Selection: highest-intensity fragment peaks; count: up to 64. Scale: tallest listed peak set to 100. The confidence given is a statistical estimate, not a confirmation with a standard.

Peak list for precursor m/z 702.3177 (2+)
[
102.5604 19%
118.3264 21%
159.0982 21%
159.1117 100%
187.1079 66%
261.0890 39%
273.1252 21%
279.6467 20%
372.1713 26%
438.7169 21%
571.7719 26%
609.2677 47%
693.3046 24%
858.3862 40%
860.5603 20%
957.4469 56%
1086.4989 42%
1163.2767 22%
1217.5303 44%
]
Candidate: SVMEVEKNDHCI (prob. 0.90)
Modifications: none
Chemical formula: C57H94N16O21S2
Monoisotopic mass: 1402.6221 Da
Precursor error: -0.9 ppm
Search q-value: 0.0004
From protein: 3-methyl-2-oxobutanoate dehydrogenase subunit VorB (CPZ25_019420, A0A4P9CEP2)
Protein positions: 344-355
Species: Eubacterium maltosivorans
Order taken from the database: S1-V2, E6-D9, H10-I12
Annotation: 159.1117 a2, 187.1079 b2, 957.4469 y8, 609.2677 y10++, 1217.5303 y10, 1086.4989 y9, 858.3862 y7, 261.0890 int ME, 372.1713 y3

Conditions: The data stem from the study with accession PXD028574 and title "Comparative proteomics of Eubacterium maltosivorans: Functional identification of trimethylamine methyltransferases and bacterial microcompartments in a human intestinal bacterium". Sample from Eubacterium maltosivorans. The sample: material: cells; medium: basal medium with 2.5 g/L peptone and 2.5 g/L yeast extract; treatment: betaine; dose: 20 mM; time: late exponential phase. Protease: trypsin. Measured on Orbitrap Exploris 480 (HCD).